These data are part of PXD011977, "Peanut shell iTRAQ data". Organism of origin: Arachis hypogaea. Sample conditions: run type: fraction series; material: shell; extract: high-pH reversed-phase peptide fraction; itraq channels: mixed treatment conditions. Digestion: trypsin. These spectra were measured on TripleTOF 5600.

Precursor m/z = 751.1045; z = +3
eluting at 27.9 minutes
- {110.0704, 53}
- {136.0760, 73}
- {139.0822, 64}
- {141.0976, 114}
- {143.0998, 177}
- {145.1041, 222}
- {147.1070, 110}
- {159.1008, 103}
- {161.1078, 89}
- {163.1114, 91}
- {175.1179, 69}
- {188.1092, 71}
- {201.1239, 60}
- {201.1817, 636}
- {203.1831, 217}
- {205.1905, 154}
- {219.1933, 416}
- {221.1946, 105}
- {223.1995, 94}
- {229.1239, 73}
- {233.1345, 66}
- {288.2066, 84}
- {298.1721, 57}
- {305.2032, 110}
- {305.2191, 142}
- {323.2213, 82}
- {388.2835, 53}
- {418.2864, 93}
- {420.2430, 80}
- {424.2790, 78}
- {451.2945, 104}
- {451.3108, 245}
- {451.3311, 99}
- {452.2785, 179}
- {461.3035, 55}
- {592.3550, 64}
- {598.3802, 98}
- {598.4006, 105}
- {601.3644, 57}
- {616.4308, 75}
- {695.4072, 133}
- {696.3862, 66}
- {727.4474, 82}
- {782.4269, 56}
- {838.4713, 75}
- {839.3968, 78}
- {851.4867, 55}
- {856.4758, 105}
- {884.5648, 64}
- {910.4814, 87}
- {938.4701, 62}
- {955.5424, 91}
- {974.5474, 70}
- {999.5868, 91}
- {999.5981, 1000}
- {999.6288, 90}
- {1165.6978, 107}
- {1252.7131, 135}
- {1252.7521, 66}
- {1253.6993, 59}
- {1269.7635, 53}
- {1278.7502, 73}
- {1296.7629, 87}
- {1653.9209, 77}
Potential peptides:
  (itraq8)-FK(itraq8)DPSIVEEFK(itraq8) [0.99]
Modifications: an iTRAQ 8-plex tag on the N-terminus, an iTRAQ 8-plex tag on K2 and an iTRAQ 8-plex tag on K11
Chemical formula: C84[13C]21H167N22[15N]3O28
Theoretical neutral mass: 2250.3028 Da
Precursor mass error: -4.9 ppm
Bonds covered: 8 of 10
From protein: RanBD1 domain-containing protein (Ahy_A07g037366, A0A445CIJ3)
Residues: 405-415
Species: Arachis hypogaea
Measured neutral mass: 2250.292 Da
Order not fixed by the main ion series: P4-S5
Matched peaks: 999.5981: b3, 451.3108: y1, 452.2785: b1, 1252.7131: y8, 1165.6978: b5-H2O, 856.4758: y4, 598.3802: y2, 955.5424: y5, 1296.7629: b6, 424.2790: a1, 1653.9209: b9, 838.4713: y4-H2O, 1278.7502: b6-H2O, 884.5648: b2, 592.3550: b5++, 298.1721: PSI internal